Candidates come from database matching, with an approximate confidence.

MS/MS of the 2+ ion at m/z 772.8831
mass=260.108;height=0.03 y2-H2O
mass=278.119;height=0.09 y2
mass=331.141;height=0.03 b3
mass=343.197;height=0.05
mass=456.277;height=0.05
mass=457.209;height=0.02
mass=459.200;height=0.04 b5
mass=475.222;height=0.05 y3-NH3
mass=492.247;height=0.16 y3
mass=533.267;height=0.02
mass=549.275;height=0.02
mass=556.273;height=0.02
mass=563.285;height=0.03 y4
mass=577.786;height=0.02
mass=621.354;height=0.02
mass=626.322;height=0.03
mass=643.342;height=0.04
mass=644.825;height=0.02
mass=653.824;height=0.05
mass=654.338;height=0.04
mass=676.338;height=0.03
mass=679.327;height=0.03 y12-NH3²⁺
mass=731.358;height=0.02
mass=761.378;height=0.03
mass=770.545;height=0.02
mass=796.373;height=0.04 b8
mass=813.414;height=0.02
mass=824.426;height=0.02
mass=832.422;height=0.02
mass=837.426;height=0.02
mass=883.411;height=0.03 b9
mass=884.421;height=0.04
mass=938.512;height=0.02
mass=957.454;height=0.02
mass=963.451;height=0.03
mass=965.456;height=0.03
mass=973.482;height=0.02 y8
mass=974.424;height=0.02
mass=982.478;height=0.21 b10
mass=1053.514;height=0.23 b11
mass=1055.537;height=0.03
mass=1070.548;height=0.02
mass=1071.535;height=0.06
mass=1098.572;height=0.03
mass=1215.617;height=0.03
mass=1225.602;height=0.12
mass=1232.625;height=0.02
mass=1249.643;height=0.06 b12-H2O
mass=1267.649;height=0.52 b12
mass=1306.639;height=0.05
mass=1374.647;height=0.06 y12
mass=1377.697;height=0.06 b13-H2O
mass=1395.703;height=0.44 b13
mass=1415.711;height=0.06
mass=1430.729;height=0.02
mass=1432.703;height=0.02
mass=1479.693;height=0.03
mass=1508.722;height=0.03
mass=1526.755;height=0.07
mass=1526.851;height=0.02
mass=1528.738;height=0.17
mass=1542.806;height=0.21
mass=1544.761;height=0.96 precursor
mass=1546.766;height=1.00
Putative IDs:
  GLC(+57.02)GAIHSSVAK(+86.04)QM	90%
Modified residues: carbamidomethylation on C3 and hydroxyisobutyrylation on K12
Calculated monoisotopic mass: 1543.7487 Da
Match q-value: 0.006
Protein's organism: Mus musculus
Measured neutral mass: 1543.752 Da
Termini: one end was not made by the enzyme
Order not fixed by the main ion series: G1-L2, G4-A5, H7-S8

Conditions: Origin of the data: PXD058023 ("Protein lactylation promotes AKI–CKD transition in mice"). Sample organism: Mus musculus. Kidney tissue ground in liquid nitrogen and lysed in 8 M urea with deacetylase inhibitors (NAM, TSA). Proteins reduced with DTT, alkylated with iodoacetamide and digested with trypsin. Lactyl-lysine peptides enriched, analysed by LC-MS/MS on a timsTOF Pro. Sample conditions: material: kidney. Digested with trypsin. The experiment used timsTOF Pro as its mass spectrometer. Fragments with a clear isotope pattern were recalculated as singly charged ions.